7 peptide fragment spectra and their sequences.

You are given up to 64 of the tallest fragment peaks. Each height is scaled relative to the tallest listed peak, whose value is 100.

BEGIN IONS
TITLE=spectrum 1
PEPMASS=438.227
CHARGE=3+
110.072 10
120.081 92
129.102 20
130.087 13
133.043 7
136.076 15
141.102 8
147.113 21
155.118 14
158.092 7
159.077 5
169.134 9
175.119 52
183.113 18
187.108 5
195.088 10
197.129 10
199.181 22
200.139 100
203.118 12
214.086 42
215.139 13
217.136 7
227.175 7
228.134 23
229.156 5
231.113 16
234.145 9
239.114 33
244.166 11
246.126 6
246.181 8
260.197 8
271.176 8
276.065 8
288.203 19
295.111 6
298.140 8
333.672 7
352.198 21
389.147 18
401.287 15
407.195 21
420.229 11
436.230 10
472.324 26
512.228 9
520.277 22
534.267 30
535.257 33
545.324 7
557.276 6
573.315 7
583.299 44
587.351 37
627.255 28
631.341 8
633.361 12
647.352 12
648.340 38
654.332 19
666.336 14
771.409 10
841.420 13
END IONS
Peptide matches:
  THLC(cam)DVDALLR | almost certain
Bond coverage: 9 of 10
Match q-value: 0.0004
Order not shown by the fragments: T1-H2
Assigned peaks:
m/z 110.072: imm. H
m/z 133.043: imm. C(cam)
m/z 158.092: y1-NH3
m/z 175.119: y1
m/z 239.114: b2
m/z 271.176: y2-NH3
m/z 288.203: y2
m/z 352.198: b3
m/z 389.147: int LC(cam)D
m/z 401.287: y3
m/z 472.324: y4
m/z 512.228: b4
m/z 587.351: y5
m/z 627.255: b5

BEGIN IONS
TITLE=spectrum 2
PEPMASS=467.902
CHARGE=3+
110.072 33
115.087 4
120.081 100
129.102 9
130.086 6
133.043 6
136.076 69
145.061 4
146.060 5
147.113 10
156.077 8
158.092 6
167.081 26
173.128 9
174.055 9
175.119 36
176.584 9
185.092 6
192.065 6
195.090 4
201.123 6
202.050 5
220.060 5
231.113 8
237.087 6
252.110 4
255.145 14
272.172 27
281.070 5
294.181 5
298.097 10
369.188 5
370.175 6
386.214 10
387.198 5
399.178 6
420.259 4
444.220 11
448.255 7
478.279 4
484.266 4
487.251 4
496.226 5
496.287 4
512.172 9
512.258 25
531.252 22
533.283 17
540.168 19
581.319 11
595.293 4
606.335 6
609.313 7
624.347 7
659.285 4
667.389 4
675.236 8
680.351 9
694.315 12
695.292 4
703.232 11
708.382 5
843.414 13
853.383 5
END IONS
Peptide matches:
  GHGFLPVYSGPDR | almost certain
Bond coverage: 10 of 12
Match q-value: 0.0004
Order not shown by the fragments: G1-H2, P11-D12
Assigned peaks:
m/z 110.072: imm. H
m/z 120.081: imm. F
m/z 136.076: imm. Y
m/z 145.061: int SG
m/z 158.092: y1-NH3
m/z 175.119: y1
m/z 195.090: b2
m/z 252.110: b3
m/z 369.188: y3-H2O
m/z 370.175: y3-NH3
m/z 387.198: y3
m/z 399.178: b4
m/z 444.220: y4
m/z 484.266: a5
m/z 512.258: b5
m/z 531.252: y5
m/z 581.319: a6
m/z 609.313: b6
m/z 694.315: y6
m/z 708.382: b7

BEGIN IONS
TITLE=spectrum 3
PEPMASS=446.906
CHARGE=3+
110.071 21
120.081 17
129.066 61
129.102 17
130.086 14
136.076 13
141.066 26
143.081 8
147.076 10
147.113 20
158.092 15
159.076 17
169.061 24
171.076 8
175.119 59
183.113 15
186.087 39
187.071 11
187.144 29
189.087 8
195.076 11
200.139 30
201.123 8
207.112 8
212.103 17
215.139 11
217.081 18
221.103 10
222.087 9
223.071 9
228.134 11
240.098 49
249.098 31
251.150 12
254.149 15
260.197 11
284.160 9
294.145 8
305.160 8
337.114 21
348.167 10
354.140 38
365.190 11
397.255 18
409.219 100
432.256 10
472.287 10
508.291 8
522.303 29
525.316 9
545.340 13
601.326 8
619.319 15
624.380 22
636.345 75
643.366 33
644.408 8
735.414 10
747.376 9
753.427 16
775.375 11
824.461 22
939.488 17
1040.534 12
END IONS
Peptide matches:
  ANLTDAEVQHIK | almost certain
Bond coverage: 10 of 11
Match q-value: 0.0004
Order not shown by the fragments: A1-N2
Assigned peaks:
m/z 110.071: imm. H
m/z 129.102: y1-H2O
m/z 130.086: y1-NH3
m/z 147.113: y1
m/z 158.092: a2
m/z 169.061: b2-NH3
m/z 186.087: b2
m/z 260.197: y2
m/z 365.190: int VQH
m/z 397.255: y3
m/z 508.291: y4-NH3
m/z 525.316: y4
m/z 624.380: y5
m/z 735.414: y6-H2O
m/z 753.427: y6
m/z 824.461: y7
m/z 939.488: y8
m/z 1040.534: y9

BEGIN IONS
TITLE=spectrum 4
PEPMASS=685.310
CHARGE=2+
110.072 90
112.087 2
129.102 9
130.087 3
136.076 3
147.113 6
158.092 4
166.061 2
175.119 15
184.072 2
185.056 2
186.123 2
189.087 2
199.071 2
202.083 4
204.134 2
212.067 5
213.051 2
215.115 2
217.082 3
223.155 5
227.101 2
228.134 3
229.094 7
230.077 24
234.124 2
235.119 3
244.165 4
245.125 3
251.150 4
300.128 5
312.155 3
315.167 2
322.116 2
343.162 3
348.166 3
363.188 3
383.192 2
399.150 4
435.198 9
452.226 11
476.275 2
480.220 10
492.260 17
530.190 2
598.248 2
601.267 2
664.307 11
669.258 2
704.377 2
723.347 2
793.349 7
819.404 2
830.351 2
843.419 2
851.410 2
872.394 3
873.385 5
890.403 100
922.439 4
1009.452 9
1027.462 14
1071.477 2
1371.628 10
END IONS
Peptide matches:
  DNLHPEGDMVSR | almost certain
Bond coverage: 7 of 11
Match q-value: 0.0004
Order not shown by the fragments: D1-N2, G7-D8, M9-S11
Assigned peaks:
m/z 110.072: imm. H
m/z 112.087: imm. R-NH3
m/z 158.092: y1-NH3
m/z 175.119: y1
m/z 202.083: a2
m/z 212.067: b2-H2O
m/z 213.051: b2-NH3
m/z 223.155: int LH-CO
m/z 227.101: int PE
m/z 228.134: int NL
m/z 230.077: b2
m/z 235.119: int HP
m/z 245.125: y2-NH3
m/z 251.150: int LH
m/z 315.167: a3
m/z 343.162: b3
m/z 399.150: int PEGD
m/z 452.226: a4
m/z 480.220: b4
m/z 492.260: y4
m/z 530.190: int PEGDM
m/z 664.307: y6
m/z 793.349: y7
m/z 872.394: y8-H2O
m/z 873.385: y8-NH3
m/z 890.403: y8
m/z 1009.452: y9-H2O
m/z 1027.462: y9

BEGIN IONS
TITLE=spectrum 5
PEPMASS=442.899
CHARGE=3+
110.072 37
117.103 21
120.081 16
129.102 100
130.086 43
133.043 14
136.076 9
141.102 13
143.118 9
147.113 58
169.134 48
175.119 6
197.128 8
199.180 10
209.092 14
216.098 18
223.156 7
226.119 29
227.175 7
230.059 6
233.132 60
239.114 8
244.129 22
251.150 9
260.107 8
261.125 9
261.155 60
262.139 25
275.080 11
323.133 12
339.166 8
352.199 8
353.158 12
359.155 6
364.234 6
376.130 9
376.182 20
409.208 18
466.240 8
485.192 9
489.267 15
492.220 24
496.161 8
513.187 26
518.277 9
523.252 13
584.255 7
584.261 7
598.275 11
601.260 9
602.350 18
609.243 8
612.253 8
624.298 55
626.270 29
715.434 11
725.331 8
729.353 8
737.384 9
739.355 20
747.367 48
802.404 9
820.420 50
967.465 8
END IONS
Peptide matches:
  VC(cam)NTHIIIDNK | almost certain
Bond coverage: 7 of 10
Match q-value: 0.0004
Order not shown by the fragments: V1-C2, N3-H5
Assigned peaks:
m/z 110.072: imm. H
m/z 129.102: y1-H2O
m/z 130.086: y1-NH3
m/z 133.043: imm. C(cam)
m/z 147.113: y1
m/z 244.129: y2-NH3
m/z 260.107: b2
m/z 261.155: y2
m/z 352.199: int THI
m/z 353.158: int NTH
m/z 359.155: y3-NH3
m/z 364.234: int HII
m/z 376.130: int C(cam)NT
m/z 376.182: y3
m/z 466.240: int NTHI
m/z 489.267: y4
m/z 513.187: int C(cam)NTH
m/z 584.261: a5
m/z 602.350: y5
m/z 612.253: b5
m/z 715.434: y6
m/z 725.331: b6
m/z 820.420: b7-H2O

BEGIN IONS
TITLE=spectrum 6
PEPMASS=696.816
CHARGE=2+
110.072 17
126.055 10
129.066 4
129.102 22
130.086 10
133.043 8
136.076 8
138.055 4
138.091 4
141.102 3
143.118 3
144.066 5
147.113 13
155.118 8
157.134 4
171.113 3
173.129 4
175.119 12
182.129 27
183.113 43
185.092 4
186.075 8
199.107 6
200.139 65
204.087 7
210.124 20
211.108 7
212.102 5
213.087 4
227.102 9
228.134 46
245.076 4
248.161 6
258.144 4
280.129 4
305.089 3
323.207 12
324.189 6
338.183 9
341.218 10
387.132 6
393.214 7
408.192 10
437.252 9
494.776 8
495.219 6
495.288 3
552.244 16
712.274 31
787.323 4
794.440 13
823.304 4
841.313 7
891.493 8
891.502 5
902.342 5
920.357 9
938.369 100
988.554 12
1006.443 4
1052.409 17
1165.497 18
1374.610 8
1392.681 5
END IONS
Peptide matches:
  QVLNPEC(cam)GSC(cam)TK | almost certain
Bond coverage: 10 of 11
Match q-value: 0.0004
Order not shown by the fragments: Q1-V2
Assigned peaks:
m/z 129.102: y1-H2O
m/z 130.086: y1-NH3
m/z 133.043: imm. C(cam)
m/z 147.113: y1
m/z 199.107: int PE-CO
m/z 200.139: a2
m/z 210.124: b2-H2O
m/z 211.108: b2-NH3
m/z 212.102: int NP
m/z 227.102: int PE
m/z 228.134: b2
m/z 248.161: y2
m/z 305.089: int C(cam)GS
m/z 323.207: b3-H2O
m/z 324.189: b3-NH3
m/z 341.218: b3
m/z 387.132: int PEC(cam)
m/z 408.192: y3
m/z 437.252: b4-H2O
m/z 495.219: y4
m/z 552.244: y5
m/z 712.274: y6
m/z 823.304: y7-H2O
m/z 841.313: y7
m/z 920.357: y8-H2O
m/z 938.369: y8
m/z 1052.409: y9
m/z 1165.497: y10

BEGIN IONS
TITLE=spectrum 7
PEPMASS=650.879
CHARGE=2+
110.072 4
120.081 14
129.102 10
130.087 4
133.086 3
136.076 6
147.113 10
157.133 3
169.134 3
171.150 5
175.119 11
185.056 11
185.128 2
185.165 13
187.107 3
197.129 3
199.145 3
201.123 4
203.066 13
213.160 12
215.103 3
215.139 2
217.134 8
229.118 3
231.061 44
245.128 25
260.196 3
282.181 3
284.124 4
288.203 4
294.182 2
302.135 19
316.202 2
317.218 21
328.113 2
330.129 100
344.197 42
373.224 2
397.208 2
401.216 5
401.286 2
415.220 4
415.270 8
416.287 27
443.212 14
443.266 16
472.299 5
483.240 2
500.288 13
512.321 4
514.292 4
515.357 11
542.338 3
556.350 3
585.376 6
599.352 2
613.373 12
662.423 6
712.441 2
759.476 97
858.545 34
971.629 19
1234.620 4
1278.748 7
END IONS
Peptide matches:
  DDVIVPFVVGLK | almost certain
Bond coverage: 10 of 11
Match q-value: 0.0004
Order not shown by the fragments: none
Assigned peaks:
m/z 120.081: imm. F
m/z 129.102: y1-H2O
m/z 130.087: y1-NH3
m/z 147.113: y1
m/z 169.134: int VP-CO
m/z 171.150: int VV-CO
m/z 185.165: int VI-CO
m/z 187.107: int DV-CO
m/z 197.129: int VP
m/z 199.145: int VV
m/z 203.066: a2
m/z 213.160: int VI
m/z 215.103: int DV
m/z 217.134: int PF-CO
m/z 231.061: b2
m/z 245.128: int PF
m/z 260.196: y2
m/z 302.135: a3
m/z 317.218: y3
m/z 330.129: b3
m/z 344.197: int VPF
m/z 415.220: a4
m/z 416.287: y4
m/z 443.212: b4
m/z 443.266: int VPFV
m/z 500.288: int PFVVG
m/z 515.357: y5
m/z 613.373: int PFVVGL
m/z 662.423: y6
m/z 759.476: y7
m/z 858.545: y8
m/z 971.629: y9

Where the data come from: Organisms in this study: Spodoptera frugiperda and Trichoplusia ni. Proteolysis: trypsin. Multiply charged fragments may be listed at their singly charged m/z, since the data were charge-deconvoluted.